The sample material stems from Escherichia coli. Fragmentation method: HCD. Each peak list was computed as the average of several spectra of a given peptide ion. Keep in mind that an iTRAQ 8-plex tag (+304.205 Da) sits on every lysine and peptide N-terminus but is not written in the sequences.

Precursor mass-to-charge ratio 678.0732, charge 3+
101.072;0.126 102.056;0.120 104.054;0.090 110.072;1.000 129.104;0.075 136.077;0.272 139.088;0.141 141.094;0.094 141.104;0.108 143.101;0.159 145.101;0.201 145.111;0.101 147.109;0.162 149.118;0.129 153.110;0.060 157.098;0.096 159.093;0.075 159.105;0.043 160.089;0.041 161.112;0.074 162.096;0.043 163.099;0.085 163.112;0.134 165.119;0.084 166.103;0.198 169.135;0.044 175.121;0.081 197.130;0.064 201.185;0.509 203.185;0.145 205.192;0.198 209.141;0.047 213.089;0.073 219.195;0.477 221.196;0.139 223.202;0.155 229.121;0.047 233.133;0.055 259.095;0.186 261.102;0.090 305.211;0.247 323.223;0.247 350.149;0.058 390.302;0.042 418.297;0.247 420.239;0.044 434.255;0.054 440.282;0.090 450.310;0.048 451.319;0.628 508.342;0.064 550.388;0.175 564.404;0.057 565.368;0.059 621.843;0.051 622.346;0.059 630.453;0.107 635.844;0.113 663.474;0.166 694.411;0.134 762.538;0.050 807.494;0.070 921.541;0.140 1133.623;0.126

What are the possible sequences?
IFELNPDHVLVK (secure)

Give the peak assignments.
102.056 is imm E, 110.072 is imm H, 305.211 is tag ion, 350.149 is PDH internal, 390.302 is a1, 418.297 is b1, 450.310 is y5++, 451.319 is y1, 550.388 is y2, 565.368 is b2, 635.844 is b8++, 663.474 is y3, 694.411 is b3, 762.538 is y4, 807.494 is b4, 921.541 is b5, 1133.623 is b7

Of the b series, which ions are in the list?
b1, b2, b3, b4, b5, b7 and b8.

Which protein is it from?
Chaperone protein HtpG (htpG, P0A6Z3), residues 567 to 578.

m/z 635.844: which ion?
m/z 635.844, ion b8++, the first 8 residues (IFELNPDH), charge 2+.

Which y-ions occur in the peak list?
y1, y2, y3, y4 and y5.